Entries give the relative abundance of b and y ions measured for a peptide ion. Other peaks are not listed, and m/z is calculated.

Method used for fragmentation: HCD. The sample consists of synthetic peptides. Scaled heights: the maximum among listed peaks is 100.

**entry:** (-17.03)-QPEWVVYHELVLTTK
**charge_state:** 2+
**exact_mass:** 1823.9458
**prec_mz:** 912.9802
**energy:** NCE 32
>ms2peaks
147.113|22.0 y1
209.092|9.0 b2
248.160|40.0 y2
338.135|39.0 b3
349.208|44.0 y3
462.292|34.0 y4
470.777|7.0 y8 2+
524.214|100.0 b4
552.308|6.0 y9 2+
561.361|17.0 y5
601.843|9.0 y10 2+
623.282|64.0 b5
632.803|2.0 b10 2+
651.377|10.0 y11 2+
674.445|16.0 y6
722.351|21.0 b6
744.417|9.0 y12 2+
803.487|22.0 y7
808.938|3.0 y13 2+
857.464|3.0 y14 2+
885.414|2.0 b7
940.546|40.0 y8
1022.473|10.0 b8
1103.609|56.0 y9
1151.516|22.0 b9
1202.678|50.0 y10
1264.600|29.0 b10
1301.746|17.0 y11
1363.668|32.0 b11
1476.752|13.0 b12
1577.800|2.0 b13

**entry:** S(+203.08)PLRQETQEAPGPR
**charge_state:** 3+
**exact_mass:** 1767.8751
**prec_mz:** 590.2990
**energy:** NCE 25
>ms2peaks
213.627|25.0 y4 2+
249.145|5.0 y5 2+
426.246|100.0 y4
497.283|60.0 y5
626.326|41.0 y6
634.821|7.0 y11 2+
691.363|30.0 y12 2+
754.384|14.0 y7
855.432|6.0 y8

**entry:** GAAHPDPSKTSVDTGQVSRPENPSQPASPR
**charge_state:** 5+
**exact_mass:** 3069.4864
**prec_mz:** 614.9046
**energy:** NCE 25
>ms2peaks
175.119|1.0 y1
264.150|29.0 y5 2+
272.172|2.0 y2
337.162|6.0 b4
359.204|4.0 y3
420.222|5.0 y8 2+
430.241|5.0 y4
517.246|2.0 b16 3+
527.294|100.0 y5
549.242|6.0 b6
550.269|2.0 b17 3+
574.788|2.0 b12 2+
631.313|4.0 b19 3+
632.302|8.0 b13 2+
655.352|18.0 y6
682.826|3.0 b14 2+
706.679|6.0 b21 3+
711.336|5.0 b15 2+
711.858|4.0 y13 2+
733.326|1.0 b8
744.693|72.0 b22 3+
761.392|3.0 y14 2+
775.366|14.0 b16 2+
806.054|10.0 b24 3+
824.900|3.0 b17 2+
825.421|3.0 y15 2+
848.741|4.0 b25 3+
861.421|1.0 b9
868.416|2.0 b18 2+
946.466|4.0 b19 2+
953.480|1.0 y9
1059.514|1.0 b21 2+
1116.536|2.0 b22 2+

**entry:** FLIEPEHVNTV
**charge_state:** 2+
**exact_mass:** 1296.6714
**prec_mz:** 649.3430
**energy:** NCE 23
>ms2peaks
118.086|2.0 y1
219.134|10.0 y2
261.160|100.0 b2
333.177|2.0 y3
374.244|26.0 b3
398.203|6.0 y7 2+
503.286|25.0 b4
519.267|28.0 y9 2+
540.280|4.0 b9 2+
569.304|6.0 y5
575.809|5.0 y10 2+
590.803|14.0 b10 2+
698.347|1.0 y6
795.400|95.0 y7
866.441|3.0 b7
924.442|55.0 y8
965.509|5.0 b8
1037.526|81.0 y9
1079.552|9.0 b9
1150.610|4.0 y10
1180.600|3.0 b10